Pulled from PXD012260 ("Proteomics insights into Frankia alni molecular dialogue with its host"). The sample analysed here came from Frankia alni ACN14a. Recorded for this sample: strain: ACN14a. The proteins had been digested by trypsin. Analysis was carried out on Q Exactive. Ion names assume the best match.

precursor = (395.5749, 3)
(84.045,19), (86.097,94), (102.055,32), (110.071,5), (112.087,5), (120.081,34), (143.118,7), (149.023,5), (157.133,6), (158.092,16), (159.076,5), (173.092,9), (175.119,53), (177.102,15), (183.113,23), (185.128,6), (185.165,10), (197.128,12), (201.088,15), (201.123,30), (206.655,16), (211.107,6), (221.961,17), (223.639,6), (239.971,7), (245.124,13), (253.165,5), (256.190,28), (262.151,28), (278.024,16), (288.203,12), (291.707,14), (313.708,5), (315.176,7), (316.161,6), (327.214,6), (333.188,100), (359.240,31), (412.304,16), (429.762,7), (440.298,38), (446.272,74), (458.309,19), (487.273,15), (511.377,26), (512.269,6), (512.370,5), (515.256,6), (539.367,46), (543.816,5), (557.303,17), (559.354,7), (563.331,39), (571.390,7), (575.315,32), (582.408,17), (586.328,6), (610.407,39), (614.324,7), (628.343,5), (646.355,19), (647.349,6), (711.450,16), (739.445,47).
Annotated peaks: y1 +R = 175.119 | y2 +S = 262.151 | y3 +A = 333.188 | y4 +L = 446.272 | y4++ = 223.639 | y5 +E = 575.315 | y6 +A = 646.355 | b3 +LRG = 327.214 | b4 +L = 440.298 | b5 +V = 539.367 | b6 +A = 610.407 | b7 +E = 739.445 | y1-NH3 = 158.092 | y2-NH3 = 245.124 | y3-H2O = 315.176 | y3-NH3 = 316.161 | y5-H2O = 557.303 | y6-H2O = 628.343 | b2-NH3 = 253.165 | a4 = 412.304 | a6 = 582.408 | a7 = 711.450 | LA-CO internal = 157.133 | AS internal = 159.076 | AE-CO internal = 173.092 | LA internal = 185.128 | AE internal = 201.088 | immonium E-H2O = 84.045 | immonium L/I = 86.097 | immonium E = 102.055 | immonium R-NH3 = 112.087
Candidate: LRGLVAELASR - near certain
Protein: Alanine--tRNA ligase (alaS, Q0RF65)
Organism: Frankia alni
Order taken from the database: L1-G3
Probably mixed in: ARDATVIGLIR, 3+, precursor 395.57. Ions: y2 = 288.203 | y4 = 458.309 | b5 = 515.256 | y5 = 571.390 | b6 = 614.324